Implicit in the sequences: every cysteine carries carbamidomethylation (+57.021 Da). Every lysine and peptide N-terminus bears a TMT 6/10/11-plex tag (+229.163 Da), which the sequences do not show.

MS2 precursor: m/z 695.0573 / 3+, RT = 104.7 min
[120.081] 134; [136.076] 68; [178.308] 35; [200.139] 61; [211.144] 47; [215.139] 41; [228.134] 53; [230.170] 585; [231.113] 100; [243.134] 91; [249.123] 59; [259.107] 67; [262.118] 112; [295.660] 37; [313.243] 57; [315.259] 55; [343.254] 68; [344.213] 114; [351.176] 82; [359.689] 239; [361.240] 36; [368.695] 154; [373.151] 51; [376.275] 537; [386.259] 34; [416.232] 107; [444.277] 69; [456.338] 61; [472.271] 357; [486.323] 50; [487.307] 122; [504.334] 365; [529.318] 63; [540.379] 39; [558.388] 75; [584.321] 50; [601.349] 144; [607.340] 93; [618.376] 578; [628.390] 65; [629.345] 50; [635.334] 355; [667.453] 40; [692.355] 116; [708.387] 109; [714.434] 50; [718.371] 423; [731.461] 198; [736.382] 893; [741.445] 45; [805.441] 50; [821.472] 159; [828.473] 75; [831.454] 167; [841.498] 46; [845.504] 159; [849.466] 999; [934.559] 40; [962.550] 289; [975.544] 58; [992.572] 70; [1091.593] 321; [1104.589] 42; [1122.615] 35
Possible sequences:
1. NQYTLIEFNLNQK | high
Modified residues: only the fixed ones
Chemical formula: C89[13C]8H153N21[15N]2O27
Precursor error: -0.7 ppm
Bonds covered: 12 of 12
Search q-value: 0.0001
Protein match: Sucrase-isomaltase, intestinal (Sis, F8VQM5)
Protein positions: 1729-1741
Species: Mus musculus
Measured neutral mass: 2082.150 Da
Peak identities: 849.466 -> b5, 736.382 -> b4, 230.170 -> cleaved tag, 618.376 -> y3, 376.275 -> y1, 718.371 -> b4-H2O, 504.334 -> y2, 472.271 -> b2, 635.334 -> b3, 1091.593 -> b7, 962.550 -> b6, 731.461 -> y4, 831.454 -> b5-H2O, 821.472 -> a5, 845.504 -> y5, 601.349 -> y3-NH3, 120.081 -> immonium F, 487.307 -> y2-NH3, 344.213 -> b1, 262.118 -> internal FN, 708.387 -> a4, 607.340 -> a3, 243.134 -> internal IE, 828.473 -> y5-NH3, 992.572 -> y6, 444.277 -> a2, 136.076 -> immonium Y, 200.139 -> internal NL-CO, 975.544 -> y6-NH3, 228.134 -> internal NL, 714.434 -> y4-NH3, 486.323 -> y2-H2O, 1104.589 -> y7-NH3, 215.139 -> internal TL, 934.559 -> a6

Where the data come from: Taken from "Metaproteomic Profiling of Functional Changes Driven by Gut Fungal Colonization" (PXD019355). The sample comes from Mus musculus. Cleavage enzyme: trypsin. Acquired on Orbitrap Fusion Lumos with HCD.